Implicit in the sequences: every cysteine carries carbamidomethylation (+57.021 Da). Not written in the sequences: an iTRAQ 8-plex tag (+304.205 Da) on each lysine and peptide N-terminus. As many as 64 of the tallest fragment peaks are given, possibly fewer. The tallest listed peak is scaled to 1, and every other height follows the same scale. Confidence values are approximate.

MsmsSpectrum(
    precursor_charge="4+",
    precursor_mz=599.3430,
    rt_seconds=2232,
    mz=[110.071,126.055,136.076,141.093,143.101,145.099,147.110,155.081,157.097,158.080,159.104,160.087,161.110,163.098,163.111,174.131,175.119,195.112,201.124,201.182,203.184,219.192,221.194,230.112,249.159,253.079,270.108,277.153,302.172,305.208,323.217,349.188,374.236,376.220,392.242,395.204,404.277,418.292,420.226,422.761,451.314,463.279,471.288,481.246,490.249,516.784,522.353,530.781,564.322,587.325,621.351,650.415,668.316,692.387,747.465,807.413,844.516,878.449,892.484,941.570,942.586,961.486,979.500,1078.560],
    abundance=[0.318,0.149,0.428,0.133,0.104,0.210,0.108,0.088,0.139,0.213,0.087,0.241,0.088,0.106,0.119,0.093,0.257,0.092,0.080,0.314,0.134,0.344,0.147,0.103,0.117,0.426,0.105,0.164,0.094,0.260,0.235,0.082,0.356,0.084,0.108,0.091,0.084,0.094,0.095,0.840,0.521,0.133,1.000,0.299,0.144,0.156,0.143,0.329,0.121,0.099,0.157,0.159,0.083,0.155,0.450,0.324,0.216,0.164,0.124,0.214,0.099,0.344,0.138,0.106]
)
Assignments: 136.076 Imm-Y | 155.081 int PG | 195.112 int PP | 201.124 int TV | 230.112 int ATG | 249.159 int IY-CO | 277.153 int IY | 349.188 int PPPG | 374.236 y5^2 | 376.220 int VIY | 392.242 b1 | 420.226 int PPPGA | 422.761 y6^2 | 451.314 y1 | 463.279 b2 | 471.288 y7^2 | 522.353 y2 | 564.322 b3 | 621.351 b4 | 650.415 y4 | 692.387 b5 | 747.465 y5 | 807.413 b6 | 844.516 y6 | 878.449 b7 | 941.570 y7 | 961.486 b8-H2O | 979.500 b8 | 1078.560 b9
Likeliest peptide: SATGADATVIYVPPPGAAK (0.99)
Modifications: only the fixed ones; Molecular formula: C94[13C]14H176N26[15N]2O32; Precursor error: +0.5 ppm; Protein's organism: Penaeus vannamei; Neutral mass: 2393.343 Da; Residues the ladder does not order: I10-V12, G16-A17

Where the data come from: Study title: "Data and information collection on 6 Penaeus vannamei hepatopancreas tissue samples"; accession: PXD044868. The sample material stems from Penaeus vannamei. Sample conditions: material: hepatopancreas; treatment: white spot syndrome virus infection; time: 12 h post infection. The peptides result from digestion with trypsin. These spectra were measured on Q Exactive HF.